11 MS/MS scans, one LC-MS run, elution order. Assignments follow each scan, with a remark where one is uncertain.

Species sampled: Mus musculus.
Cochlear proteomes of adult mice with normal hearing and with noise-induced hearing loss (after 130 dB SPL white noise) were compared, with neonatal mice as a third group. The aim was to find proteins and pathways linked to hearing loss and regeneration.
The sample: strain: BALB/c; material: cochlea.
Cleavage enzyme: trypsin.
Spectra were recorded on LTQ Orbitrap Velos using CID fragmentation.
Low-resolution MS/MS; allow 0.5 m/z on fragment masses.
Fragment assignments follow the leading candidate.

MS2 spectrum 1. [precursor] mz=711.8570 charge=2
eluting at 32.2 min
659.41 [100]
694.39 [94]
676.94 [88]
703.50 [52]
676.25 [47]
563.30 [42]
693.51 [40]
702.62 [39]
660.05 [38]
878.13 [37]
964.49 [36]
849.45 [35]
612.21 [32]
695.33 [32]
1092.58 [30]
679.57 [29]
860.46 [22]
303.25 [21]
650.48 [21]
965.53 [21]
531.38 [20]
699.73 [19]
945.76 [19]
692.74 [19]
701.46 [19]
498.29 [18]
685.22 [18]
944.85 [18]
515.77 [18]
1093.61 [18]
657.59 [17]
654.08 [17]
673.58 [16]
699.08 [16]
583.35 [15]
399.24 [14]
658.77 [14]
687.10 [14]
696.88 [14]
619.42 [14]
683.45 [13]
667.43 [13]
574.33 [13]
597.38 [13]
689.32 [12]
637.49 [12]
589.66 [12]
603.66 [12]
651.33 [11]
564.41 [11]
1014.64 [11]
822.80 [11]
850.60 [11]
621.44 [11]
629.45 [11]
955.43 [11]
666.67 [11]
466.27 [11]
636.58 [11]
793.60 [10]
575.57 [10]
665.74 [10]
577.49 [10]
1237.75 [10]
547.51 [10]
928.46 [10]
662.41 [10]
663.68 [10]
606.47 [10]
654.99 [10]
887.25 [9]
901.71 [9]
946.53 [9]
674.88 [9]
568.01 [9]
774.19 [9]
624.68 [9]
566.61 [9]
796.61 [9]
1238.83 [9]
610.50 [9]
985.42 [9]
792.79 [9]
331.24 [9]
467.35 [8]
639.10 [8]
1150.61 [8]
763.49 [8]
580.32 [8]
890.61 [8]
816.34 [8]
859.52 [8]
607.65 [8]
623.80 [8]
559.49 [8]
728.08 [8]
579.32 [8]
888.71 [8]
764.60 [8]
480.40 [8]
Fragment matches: 563.30 -> y5+, 702.62 -> precursor-H2O++, 964.49 -> y10+, 849.45 -> y9+, 1092.58 -> y11+, 860.46 -> b8+, 303.25 -> a2+, 965.53 -> y10+ isotope, 1093.61 -> y11+ isotope, 574.33 -> b4+, 564.41 -> y5+ isotope, 850.60 -> y9+ isotope, 331.24 -> b2+, 480.40 -> b9++
Peptide call: [Carbamidomethyl]-C[Carbamidomethyl]LKDGGGDVAFVK - 90%
Measured neutral mass: 1421.699 Da | Residues the ladder does not order: C1-L2, G5-D8, A10-K13

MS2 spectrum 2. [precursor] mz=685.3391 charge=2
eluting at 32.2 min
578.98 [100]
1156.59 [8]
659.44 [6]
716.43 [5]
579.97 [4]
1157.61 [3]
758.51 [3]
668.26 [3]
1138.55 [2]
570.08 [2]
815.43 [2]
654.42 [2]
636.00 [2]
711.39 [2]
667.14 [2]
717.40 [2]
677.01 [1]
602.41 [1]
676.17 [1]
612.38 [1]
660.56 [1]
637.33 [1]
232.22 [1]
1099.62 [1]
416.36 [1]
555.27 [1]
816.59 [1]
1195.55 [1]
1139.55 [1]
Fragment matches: 578.98 -> y11++, 1156.59 -> y11+, 659.44 -> y6+, 716.43 -> y7+, 1157.61 -> y11+ isotope, 815.43 -> y8+, 654.42 -> b6+, 636.00 -> y12++, 711.39 -> b7+, 717.40 -> y7+ isotope, 602.41 -> y5+, 660.56 -> y6+ isotope, 637.33 -> b6-NH3+, 232.22 -> y2+, 416.36 -> y4+, 555.27 -> b5+, 816.59 -> y8+ isotope
Peptide call: VNPDEVGGE[Carbamidomethyl]ALGR - 75%; alternatively none of these - 25%
Measured neutral mass: 1368.664 Da

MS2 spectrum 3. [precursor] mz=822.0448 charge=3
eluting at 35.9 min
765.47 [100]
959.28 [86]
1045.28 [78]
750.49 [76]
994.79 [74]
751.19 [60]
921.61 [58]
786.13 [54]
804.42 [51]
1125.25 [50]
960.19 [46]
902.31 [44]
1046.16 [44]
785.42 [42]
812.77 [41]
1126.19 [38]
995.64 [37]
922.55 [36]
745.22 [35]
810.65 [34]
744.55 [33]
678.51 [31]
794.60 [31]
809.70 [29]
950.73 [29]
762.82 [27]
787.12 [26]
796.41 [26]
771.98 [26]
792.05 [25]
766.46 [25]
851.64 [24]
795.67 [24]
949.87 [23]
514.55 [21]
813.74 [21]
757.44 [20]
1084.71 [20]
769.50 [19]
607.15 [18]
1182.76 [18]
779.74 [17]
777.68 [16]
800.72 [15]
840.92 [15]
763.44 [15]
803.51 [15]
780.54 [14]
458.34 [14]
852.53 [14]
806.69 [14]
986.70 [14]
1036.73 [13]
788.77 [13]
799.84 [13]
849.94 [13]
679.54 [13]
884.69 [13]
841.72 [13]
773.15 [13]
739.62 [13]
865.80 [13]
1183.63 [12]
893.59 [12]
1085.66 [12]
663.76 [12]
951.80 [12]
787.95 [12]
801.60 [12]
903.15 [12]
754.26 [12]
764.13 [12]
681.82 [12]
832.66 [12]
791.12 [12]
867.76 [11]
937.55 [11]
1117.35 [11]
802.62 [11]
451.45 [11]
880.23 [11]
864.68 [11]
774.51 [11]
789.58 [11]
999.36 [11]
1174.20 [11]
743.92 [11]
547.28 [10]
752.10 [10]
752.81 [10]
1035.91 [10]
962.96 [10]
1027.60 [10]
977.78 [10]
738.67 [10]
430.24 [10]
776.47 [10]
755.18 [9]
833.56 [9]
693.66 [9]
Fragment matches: 765.47 -> y7+, 921.61 -> y9+, 902.31 -> y16++, 678.51 -> y6+, 794.60 -> y14++, 766.46 -> y7+ isotope, 1084.71 -> y10+, 607.15 -> y11++, 458.34 -> y4+, 679.54 -> y6+ isotope, 1085.66 -> y10+ isotope, 864.68 -> y8+, 743.92 -> y13++, 547.28 -> b5+
Peptide call: VDC[Carbamidomethyl]TANTN[Deamidated]TC[Carbamidomethyl]NKYGVSGYPTLK - 40%; alternatively VDC[Carbamidomethyl]TAN[Deamidated]TNTC[Carbamidomethyl]NKYGVSGYPTLK - 30%; alternatively VDC[Carbamidomethyl]TANTNTC[Carbamidomethyl]NKYGVSGYPTLK at M+1 - 15%; alternatively VDC[Carbamidomethyl]TANTNTC[Carbamidomethyl]N[Deamidated]KYGVSGYPTLK - 10%
Measured neutral mass: 2463.113 Da

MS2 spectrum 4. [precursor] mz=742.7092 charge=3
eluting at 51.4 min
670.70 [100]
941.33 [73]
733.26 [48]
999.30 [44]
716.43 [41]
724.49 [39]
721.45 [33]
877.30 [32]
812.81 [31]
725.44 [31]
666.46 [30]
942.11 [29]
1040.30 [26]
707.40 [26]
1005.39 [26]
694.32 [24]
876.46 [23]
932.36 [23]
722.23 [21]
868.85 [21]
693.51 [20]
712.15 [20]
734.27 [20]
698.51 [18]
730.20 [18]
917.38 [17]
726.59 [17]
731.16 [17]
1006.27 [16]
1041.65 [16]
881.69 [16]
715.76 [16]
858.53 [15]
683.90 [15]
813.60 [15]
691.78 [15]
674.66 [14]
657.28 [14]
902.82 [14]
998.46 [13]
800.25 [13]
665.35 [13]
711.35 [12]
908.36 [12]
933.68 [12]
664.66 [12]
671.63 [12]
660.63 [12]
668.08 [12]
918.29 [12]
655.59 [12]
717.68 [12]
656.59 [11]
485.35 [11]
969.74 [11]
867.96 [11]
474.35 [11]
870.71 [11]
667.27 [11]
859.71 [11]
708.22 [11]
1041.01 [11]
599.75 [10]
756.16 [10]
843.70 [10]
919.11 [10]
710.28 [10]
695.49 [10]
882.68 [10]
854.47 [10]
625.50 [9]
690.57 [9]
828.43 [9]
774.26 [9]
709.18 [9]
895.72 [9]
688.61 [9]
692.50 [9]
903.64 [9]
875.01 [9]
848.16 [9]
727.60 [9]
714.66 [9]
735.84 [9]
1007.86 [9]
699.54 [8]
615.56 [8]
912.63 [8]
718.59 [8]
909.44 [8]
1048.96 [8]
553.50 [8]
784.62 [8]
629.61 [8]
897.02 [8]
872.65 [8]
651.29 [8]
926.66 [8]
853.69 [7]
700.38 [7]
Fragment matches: 670.70 -> y17+++, 941.33 -> y16++, 877.30 -> y15++, 812.81 -> y14++, 666.46 -> y6+, 707.40 -> b12++, 474.35 -> b4+, 667.27 -> y6+ isotope, 599.75 -> y10++, 629.61 -> b11++, 926.66 -> b16++
Peptide call: SEKEQLQ[Deamidated]ALNDRFAGYIDK - 40%; alternatively SEKEQ[Deamidated]LQALNDRFAGYIDK - 35%; alternatively SEKEQLQALNDRFAGYIDK at M+1 - 10%; alternatively none of these - 15%
Measured neutral mass: 2225.106 Da

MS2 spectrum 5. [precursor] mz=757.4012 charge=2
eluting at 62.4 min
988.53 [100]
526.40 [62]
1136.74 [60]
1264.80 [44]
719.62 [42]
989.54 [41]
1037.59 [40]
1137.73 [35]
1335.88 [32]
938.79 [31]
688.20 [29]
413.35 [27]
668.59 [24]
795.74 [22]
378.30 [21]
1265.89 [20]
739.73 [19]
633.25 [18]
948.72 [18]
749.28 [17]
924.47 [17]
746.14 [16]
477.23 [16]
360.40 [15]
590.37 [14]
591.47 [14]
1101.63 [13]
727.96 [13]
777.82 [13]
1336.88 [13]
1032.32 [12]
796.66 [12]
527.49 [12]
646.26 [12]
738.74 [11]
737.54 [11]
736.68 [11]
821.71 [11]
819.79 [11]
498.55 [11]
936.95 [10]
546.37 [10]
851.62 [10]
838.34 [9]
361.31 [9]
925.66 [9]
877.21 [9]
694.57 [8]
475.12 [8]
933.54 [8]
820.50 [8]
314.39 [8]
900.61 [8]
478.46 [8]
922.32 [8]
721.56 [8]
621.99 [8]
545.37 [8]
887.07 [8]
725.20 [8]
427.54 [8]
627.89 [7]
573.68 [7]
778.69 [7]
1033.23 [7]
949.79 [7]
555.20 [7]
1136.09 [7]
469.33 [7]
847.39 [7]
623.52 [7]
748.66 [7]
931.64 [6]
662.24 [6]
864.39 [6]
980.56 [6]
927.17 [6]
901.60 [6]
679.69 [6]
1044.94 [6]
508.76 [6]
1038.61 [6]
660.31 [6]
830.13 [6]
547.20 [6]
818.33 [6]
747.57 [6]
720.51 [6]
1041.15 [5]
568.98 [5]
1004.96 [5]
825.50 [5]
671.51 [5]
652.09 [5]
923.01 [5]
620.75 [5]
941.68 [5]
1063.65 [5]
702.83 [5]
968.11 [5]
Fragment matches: 988.53 -> y9+, 526.40 -> b5+, 1136.74 -> b11+, 1264.80 -> b12+, 719.62 -> y6+, 989.54 -> y9+ isotope, 1037.59 -> b10+, 1137.73 -> b11+ isotope, 1335.88 -> b13+, 413.35 -> b4+, 378.30 -> y3+, 1265.89 -> b12+ isotope, 924.47 -> b9+, 477.23 -> y4+, 590.37 -> y5+, 1101.63 -> y10+, 1336.88 -> b13+ isotope, 527.49 -> b5+ isotope, 498.55 -> a5+, 925.66 -> b9+ isotope, 694.57 -> b7+, 820.50 -> y7+, 623.52 -> b6+, 748.66 -> precursor-H2O++, 1038.61 -> b10+ isotope, 720.51 -> y6+ isotope
Peptide call: VLAELPATELVQAC[Carbamidomethyl] - 99%
Measured neutral mass: 1512.788 Da | Residues the ladder does not order: V1-E4

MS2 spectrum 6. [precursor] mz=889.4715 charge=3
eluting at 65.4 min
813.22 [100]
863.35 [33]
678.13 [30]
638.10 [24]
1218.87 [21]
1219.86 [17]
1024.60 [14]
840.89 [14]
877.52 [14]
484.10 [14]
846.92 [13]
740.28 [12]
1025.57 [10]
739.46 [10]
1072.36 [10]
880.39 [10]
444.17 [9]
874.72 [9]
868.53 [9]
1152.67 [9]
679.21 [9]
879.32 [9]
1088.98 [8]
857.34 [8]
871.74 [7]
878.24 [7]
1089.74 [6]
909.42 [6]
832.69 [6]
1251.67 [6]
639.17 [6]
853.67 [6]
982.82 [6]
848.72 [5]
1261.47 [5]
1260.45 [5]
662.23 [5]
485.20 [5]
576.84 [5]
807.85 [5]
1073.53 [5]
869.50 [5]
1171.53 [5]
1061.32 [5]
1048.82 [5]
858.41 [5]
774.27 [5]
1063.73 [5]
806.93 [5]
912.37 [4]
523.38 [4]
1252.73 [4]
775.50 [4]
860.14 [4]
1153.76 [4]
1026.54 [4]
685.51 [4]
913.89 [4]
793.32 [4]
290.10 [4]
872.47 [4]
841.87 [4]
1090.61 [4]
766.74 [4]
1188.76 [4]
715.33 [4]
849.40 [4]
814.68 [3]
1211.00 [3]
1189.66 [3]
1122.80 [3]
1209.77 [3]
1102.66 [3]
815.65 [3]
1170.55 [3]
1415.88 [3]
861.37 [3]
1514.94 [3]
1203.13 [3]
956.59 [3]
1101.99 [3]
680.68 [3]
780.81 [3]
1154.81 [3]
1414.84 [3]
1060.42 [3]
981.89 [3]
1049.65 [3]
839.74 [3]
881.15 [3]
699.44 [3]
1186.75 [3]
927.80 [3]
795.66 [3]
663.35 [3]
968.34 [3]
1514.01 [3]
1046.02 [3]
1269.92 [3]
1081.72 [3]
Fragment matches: 813.22 -> y22+++ or b16-NH3++, 638.10 -> y5+, 1218.87 -> y22++, 1024.60 -> y9+, 846.92 -> y23+++, 1025.57 -> y9+ isotope, 739.46 -> y6+, 1072.36 -> b21++, 1152.67 -> y10+, 879.32 -> b17++, 1088.98 -> y20++, 639.17 -> y5+ isotope, 523.38 -> y4+, 1153.76 -> y10+ isotope, 1188.76 -> b12+, 1189.66 -> b12+ isotope, 1415.88 -> b14+ isotope, 1414.84 -> b14+, 1514.01 -> b15+
Peptide call: GATPYGGVKLEDLIVKDGLTDVYNK at M+1 - 30%; alternatively none of these - 70%
Measured neutral mass: 2665.393 Da (M+1 peak)

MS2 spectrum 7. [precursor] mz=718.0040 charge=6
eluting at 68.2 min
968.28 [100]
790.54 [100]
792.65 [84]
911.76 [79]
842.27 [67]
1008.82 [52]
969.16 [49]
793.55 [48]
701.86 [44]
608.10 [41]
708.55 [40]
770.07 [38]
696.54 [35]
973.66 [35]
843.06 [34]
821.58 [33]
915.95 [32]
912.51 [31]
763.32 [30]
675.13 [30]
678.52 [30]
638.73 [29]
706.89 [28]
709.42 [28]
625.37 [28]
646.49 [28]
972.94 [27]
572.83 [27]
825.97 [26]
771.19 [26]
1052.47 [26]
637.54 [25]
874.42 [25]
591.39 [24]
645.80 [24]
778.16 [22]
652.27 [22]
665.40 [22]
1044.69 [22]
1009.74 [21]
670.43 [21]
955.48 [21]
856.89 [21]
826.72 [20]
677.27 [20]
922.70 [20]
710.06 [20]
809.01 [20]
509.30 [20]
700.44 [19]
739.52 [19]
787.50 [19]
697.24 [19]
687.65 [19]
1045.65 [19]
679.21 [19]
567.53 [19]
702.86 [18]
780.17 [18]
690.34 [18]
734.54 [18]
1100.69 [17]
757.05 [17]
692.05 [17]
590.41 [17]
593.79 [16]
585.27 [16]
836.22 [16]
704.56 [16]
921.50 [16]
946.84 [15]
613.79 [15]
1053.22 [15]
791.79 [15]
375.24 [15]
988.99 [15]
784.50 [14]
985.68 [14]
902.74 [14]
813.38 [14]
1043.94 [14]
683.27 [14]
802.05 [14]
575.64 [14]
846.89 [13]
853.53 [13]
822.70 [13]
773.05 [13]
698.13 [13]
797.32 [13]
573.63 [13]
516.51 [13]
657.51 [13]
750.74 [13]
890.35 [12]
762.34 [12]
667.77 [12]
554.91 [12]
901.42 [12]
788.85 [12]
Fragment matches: 968.28 -> b17++, 792.65 -> y13++, 701.86 -> b19+++, 770.07 -> b13++, 763.32 -> b21+++, 697.24 -> b6+, 1100.69 -> y19++
Peptide call: KAHC[Carbamidomethyl]LSEVEHDTMPADLPAIAADFVEDQEVC[Carbamidomethyl]KNYAEAK at M+1 - 40%; alternatively KAHC[Carbamidomethyl]LSEVEHDTMPADLPAIAADFVEDQEVC[Carbamidomethyl]KN[Deamidated]YAEAK - 15%; alternatively KAHC[Carbamidomethyl]LSEVEHDTMPADLPAIAADFVEDQ[Deamidated]EVC[Carbamidomethyl]KNYAEAK - 10%; alternatively none of these - 35%
Measured neutral mass: 4301.980 Da (M+1 peak)

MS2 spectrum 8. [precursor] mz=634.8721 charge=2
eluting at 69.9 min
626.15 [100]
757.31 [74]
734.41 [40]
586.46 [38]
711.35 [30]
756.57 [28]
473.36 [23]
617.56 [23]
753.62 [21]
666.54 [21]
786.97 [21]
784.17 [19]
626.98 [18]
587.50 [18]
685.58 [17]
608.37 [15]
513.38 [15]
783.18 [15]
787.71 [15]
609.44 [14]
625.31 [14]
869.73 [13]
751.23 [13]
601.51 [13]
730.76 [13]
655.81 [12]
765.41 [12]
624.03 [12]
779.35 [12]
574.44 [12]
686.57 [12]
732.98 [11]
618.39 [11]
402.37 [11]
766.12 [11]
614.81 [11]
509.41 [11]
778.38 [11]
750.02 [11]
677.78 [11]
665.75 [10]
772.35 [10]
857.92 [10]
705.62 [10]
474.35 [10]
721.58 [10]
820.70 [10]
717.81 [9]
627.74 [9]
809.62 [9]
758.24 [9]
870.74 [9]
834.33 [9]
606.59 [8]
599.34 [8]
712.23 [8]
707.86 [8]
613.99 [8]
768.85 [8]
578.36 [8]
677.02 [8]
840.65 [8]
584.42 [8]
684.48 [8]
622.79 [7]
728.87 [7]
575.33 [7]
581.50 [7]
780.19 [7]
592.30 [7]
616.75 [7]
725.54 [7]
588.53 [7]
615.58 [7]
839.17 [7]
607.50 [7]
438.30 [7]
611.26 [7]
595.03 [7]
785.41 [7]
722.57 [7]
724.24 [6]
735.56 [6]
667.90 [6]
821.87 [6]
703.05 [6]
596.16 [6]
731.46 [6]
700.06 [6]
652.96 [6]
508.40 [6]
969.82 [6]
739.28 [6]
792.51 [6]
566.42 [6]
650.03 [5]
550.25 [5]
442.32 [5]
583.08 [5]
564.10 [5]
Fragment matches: 626.15 -> precursor-H2O++, 586.46 -> y5+, 756.57 -> y7+, 473.36 -> y4+, 587.50 -> y5+ isotope, 685.58 -> y6+, 513.38 -> b4+, 869.73 -> y8+, 402.37 -> y3+, 474.35 -> y4+ isotope, 870.74 -> y8+ isotope, 584.42 -> b5+, 566.42 -> b5-H2O+
Peptide call: [Carbamidomethyl]-ENVLAVLANIR - 60%; alternatively E[Carbamidomethyl]NVLAVLANIR - 10%; alternatively none of these - 30%
Same sequence; the site is what is uncertain.
Measured neutral mass: 1267.730 Da

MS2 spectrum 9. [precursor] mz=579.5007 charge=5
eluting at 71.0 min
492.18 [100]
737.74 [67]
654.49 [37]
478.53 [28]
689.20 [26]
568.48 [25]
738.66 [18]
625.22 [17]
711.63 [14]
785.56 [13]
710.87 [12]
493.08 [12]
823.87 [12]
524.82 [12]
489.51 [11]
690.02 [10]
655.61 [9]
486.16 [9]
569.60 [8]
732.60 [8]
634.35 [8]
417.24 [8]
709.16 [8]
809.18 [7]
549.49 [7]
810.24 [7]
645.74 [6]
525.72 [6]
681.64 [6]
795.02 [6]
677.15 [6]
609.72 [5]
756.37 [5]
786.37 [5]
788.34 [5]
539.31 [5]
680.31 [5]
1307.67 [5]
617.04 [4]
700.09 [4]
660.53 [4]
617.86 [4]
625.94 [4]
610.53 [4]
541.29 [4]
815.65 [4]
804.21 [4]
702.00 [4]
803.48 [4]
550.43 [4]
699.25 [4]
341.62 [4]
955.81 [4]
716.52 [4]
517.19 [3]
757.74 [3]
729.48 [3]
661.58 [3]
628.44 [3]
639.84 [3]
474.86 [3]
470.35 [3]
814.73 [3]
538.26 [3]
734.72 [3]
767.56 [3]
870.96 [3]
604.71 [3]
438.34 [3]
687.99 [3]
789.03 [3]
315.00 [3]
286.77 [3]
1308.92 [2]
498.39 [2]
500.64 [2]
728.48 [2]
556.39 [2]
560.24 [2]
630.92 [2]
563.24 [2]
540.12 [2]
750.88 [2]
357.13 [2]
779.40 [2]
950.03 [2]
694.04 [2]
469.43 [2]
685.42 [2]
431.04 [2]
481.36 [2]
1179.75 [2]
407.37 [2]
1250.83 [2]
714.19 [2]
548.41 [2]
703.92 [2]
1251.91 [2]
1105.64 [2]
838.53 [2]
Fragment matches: -
Peptide call: no peptide assigned
Measured neutral mass: 2892.467 Da

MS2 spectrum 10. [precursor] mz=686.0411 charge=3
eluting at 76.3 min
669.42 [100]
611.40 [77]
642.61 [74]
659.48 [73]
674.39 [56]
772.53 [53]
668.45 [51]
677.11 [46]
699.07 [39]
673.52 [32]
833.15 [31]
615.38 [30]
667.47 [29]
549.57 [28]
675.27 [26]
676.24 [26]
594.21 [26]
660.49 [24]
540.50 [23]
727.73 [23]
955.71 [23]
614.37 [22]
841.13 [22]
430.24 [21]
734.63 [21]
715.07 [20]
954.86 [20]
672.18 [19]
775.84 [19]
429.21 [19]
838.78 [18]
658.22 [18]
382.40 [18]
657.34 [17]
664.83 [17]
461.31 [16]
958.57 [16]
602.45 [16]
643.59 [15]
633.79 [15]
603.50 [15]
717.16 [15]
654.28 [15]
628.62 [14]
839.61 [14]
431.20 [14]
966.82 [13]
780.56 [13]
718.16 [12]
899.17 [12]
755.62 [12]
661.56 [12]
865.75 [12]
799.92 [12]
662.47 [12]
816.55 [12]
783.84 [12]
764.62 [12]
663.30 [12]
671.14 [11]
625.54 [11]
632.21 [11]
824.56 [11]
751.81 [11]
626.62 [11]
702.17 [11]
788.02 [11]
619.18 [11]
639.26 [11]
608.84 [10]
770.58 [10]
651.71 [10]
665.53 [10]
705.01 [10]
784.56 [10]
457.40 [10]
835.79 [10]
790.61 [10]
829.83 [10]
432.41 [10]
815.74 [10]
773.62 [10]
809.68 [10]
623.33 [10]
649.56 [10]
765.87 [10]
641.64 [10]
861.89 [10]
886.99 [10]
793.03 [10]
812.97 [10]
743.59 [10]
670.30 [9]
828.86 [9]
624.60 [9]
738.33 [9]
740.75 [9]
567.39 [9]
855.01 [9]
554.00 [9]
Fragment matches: 642.61 -> b10++, 659.48 -> y6+, 772.53 -> y7+, 699.07 -> b11++, 660.49 -> y6+ isotope, 841.13 -> b14++, 715.07 -> y12++, 958.57 -> y8+, 602.45 -> y5+, 665.53 -> y11++, 773.62 -> y7+ isotope
Peptide call: QIKQEVEELWIGLNDLK at M+1 - 35%; alternatively Q[Deamidated]IKQEVEELWIGLNDLK - 35%; alternatively QIKQ[Deamidated]EVEELWIGLNDLK - 20%
Measured neutral mass: 2055.101 Da (M+1 peak)

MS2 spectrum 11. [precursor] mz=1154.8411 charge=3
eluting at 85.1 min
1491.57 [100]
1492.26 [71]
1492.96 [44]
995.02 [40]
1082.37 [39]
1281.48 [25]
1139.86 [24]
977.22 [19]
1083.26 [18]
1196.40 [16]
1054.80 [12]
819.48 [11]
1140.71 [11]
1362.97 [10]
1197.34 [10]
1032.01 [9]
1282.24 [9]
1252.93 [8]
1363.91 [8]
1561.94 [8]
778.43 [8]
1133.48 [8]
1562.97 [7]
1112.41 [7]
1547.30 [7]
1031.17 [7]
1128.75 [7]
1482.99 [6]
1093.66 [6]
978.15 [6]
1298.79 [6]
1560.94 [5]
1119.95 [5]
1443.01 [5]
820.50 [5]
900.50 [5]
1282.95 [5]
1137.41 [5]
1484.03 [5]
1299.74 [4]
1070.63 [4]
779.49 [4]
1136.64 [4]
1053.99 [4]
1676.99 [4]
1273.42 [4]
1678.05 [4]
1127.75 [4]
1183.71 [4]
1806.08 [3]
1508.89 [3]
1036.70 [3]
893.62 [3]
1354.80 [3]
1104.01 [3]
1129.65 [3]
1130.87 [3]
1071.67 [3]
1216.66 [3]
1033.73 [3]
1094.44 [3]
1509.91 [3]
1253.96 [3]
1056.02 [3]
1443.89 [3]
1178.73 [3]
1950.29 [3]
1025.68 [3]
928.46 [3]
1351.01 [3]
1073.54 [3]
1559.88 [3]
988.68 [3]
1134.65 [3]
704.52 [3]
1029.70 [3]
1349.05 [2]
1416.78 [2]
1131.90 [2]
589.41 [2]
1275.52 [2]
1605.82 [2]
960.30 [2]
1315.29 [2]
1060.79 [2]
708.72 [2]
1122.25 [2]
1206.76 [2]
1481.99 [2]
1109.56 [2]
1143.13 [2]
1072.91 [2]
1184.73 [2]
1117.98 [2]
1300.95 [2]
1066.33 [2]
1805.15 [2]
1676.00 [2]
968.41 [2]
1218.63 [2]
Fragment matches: 1491.57 -> y24++, 995.02 -> y24+++, 1082.37 -> y17++, 1281.48 -> y21++ or b11-NH3+, 1139.86 -> y18++, 977.22 -> y15++, 1196.40 -> y19++, 1362.97 -> y22++, 1252.93 -> y20++, 900.50 -> b7+, 1605.82 -> b14+
Peptide call: GFFQPC[Carbamidomethyl]YGLLDPLPFYESC[Carbamidomethyl]YLDGC[Carbamidomethyl]YN[Deamidated]HK at M+1 - 80%; alternatively GFFQPC[Carbamidomethyl]YGLLDPLPFYESC[Carbamidomethyl]YLDGC[Carbamidomethyl]YNHK at M+2 - 5%
Deamidation and a 13C precursor both add about 1 Da.
Measured neutral mass: 3461.501 Da (M+1 peak)